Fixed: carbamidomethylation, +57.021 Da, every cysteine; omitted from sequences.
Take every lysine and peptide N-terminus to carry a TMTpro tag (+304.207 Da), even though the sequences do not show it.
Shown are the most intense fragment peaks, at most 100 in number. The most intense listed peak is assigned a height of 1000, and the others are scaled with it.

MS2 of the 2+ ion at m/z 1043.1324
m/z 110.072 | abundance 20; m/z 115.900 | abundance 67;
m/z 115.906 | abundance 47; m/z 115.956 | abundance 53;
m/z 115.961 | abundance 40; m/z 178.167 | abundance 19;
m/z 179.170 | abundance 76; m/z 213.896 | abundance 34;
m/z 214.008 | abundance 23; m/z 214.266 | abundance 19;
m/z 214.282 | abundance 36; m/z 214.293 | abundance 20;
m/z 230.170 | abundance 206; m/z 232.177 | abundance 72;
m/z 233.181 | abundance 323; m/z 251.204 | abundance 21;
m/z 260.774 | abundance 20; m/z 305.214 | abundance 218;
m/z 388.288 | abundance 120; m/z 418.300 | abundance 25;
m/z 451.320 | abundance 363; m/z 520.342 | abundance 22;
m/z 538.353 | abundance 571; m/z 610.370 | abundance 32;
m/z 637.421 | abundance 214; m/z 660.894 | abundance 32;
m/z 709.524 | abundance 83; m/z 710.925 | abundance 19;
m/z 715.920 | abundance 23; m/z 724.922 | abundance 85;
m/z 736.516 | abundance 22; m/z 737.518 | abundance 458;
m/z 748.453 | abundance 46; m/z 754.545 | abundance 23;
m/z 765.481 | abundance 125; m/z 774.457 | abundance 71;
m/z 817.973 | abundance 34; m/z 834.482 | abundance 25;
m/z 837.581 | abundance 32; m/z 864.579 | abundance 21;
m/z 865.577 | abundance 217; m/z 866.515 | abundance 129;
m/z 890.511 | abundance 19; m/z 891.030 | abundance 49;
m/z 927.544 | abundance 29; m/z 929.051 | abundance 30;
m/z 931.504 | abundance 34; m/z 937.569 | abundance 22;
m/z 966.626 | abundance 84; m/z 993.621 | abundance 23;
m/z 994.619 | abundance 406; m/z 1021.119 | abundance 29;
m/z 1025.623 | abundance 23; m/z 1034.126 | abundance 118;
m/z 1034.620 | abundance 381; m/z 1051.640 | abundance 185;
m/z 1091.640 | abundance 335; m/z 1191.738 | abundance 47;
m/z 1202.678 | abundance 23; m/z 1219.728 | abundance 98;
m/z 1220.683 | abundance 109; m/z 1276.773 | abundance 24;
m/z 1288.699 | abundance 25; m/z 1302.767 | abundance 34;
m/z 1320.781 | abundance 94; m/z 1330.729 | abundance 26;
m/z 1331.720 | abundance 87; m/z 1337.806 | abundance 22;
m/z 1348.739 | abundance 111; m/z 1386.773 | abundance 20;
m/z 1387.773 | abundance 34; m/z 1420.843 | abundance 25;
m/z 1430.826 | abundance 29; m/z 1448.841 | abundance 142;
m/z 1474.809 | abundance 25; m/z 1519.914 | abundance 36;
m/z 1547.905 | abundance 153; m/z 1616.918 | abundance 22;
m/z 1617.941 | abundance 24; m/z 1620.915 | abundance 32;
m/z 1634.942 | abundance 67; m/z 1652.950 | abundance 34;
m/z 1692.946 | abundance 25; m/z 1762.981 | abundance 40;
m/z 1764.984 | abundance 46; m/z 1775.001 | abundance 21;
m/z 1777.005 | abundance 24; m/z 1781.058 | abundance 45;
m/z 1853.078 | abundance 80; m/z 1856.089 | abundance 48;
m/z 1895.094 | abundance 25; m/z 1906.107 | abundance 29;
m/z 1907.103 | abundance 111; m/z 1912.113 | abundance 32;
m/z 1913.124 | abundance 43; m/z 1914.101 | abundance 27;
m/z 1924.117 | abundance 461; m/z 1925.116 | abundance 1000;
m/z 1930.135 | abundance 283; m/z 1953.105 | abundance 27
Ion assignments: 538.353 -> y2 | 737.518 -> b1 | 994.619 -> b3 | 1034.620 -> y7 | 451.320 -> y1 | 1091.640 -> y8 | 305.214 -> intact tag | 865.577 -> b2 | 637.421 -> y3 | 1051.640 -> b4 | 1547.905 -> b9 | 1448.841 -> b8 | 765.481 -> y4 | 1034.126 -> parent-H2O^2+ | 1348.739 -> y10 | 1220.683 -> y9 | 1219.728 -> b6 | 1320.781 -> b7 | 1331.720 -> y10-NH3 | 724.922 -> b8^2+ | 966.626 -> a3 | 709.524 -> a1 | 774.457 -> b9^2+ | 1634.942 -> b10 | 1191.738 -> a6 | 748.453 -> y4-NH3 | 1519.914 -> a9 | 817.973 -> b10^2+ | 1302.767 -> b7-H2O | 660.894 -> b7^2+ | 837.581 -> a2 | 610.370 -> b6^2+ | 1430.826 -> b8-H2O | 1330.729 -> y10-H2O | 1420.843 -> a8 | 1202.678 -> y9-H2O | 715.920 -> b8-H2O^2+ | 1616.918 -> b10-H2O | 520.342 -> y2-H2O | 937.569 -> y6
Likeliest peptide: KQEGPATQVSK - 99%
Monoisotopic mass: 2084.2411 Da
Error: +4.4 ppm
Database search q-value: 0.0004
From protein: Treacle protein (TCOF1, Q13428)
Residues: 1054-1064
Measured neutral mass: 2084.250 Da
Residues whose order the peaks leave open: none

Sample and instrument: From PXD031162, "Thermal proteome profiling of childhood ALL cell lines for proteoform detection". The sample originates from Homo sapiens. Sample details: material: cells; health: childhood B cell precursor acute lymphoblastic leukemia; extract: soluble protein after heat treatment; fraction: 55. Protease used: trypsin. Instrument: Q Exactive HF, HCD.